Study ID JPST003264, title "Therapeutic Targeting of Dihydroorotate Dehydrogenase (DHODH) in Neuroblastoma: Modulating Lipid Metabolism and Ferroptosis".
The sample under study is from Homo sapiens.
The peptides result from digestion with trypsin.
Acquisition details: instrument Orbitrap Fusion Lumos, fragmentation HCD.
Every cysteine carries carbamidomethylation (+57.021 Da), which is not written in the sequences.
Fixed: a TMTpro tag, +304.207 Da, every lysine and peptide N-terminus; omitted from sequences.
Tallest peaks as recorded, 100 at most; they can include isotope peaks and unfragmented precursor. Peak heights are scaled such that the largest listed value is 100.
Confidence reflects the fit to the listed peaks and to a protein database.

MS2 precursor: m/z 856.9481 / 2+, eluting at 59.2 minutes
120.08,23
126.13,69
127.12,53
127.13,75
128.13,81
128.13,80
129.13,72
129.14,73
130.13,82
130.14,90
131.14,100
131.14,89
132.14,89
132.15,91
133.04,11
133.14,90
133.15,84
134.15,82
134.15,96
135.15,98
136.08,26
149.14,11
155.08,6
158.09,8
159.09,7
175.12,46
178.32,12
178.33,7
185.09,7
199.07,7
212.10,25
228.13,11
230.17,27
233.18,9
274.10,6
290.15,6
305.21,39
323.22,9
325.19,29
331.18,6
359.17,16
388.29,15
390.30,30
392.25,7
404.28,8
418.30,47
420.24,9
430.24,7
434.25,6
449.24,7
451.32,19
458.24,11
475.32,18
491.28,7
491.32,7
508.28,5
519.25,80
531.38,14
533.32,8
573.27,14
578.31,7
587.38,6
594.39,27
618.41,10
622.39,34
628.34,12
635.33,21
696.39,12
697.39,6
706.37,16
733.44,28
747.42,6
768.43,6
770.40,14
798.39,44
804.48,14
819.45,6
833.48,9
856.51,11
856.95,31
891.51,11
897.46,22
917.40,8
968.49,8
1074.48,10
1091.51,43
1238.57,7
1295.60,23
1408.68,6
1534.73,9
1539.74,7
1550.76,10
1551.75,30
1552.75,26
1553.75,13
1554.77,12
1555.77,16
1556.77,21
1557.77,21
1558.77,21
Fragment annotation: 120.08 immonium F, 126.13 reporter ion, 127.12 reporter ion, 127.13 reporter ion, 128.13 reporter ion, 128.13 reporter ion, 129.13 reporter ion, 129.14 reporter ion, 130.13 reporter ion, 130.14 reporter ion, 131.14 reporter ion, 131.14 reporter ion, 132.14 reporter ion, 132.15 reporter ion, 133.14 reporter ion, 133.15 reporter ion, 134.15 reporter ion, 134.15 reporter ion, 135.15 reporter ion, 158.09 y1-17, 175.12 y1, 212.10 internal PGG, 290.15 y2, 305.21 cleaved tag, 359.17 internal GFPG, 390.30 a1, 418.30 b1, 458.24 internal PGGFV, 475.32 b2, 519.25 y4, 573.27 internal PGGFVD, 594.39 a3, 622.39 b3, 833.48 b6, 856.95 p^2, 1074.48 y10-17, 1091.51 y10, 1238.57 y11, 1295.60 y12
Top hit: LGFPGGFVDTQDR (confidence 99%)
PTMs: only the fixed ones | Formula: C71[13C]7H118N18[15N]2O23 | Monoisotopic mass: 1711.8854 Da | Bonds covered: 7 of 12 | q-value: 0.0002 | Source protein: U8 snoRNA-decapping enzyme (NUDT16, Q96DE0) | Residues: 55-67 | Organism: Homo sapiens | Neutral mass: 1711.882 Da | Order taken from the database: P4-G6, F7-D9, T10-Q11